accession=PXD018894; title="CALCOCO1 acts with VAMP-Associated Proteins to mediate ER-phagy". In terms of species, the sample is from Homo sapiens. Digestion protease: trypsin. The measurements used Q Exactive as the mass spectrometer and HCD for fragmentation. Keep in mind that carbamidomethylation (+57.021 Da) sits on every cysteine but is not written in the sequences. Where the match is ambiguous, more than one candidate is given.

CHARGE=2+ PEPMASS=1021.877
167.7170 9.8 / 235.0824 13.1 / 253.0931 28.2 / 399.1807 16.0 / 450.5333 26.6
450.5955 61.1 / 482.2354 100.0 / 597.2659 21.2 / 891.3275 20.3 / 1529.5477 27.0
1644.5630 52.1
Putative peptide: FNHDGEEEEEDDDYGSR (90%)
Modifications: none | Calculated mass: 2041.7410 Da | Backbone bonds with an ion: 5 of 16 | Source protein: Zinc finger CCCH domain-containing protein 14 (ZC3H14, Q6PJT7) | Protein positions: 308-324 | Species: Homo sapiens
Peak labels: 253.0931 (HD internal); 399.1807 (b3); 482.2354 (y4); 597.2659 (y5); 891.3275 (y15^2+); 1529.5477 (y13); 1644.5630 (y14)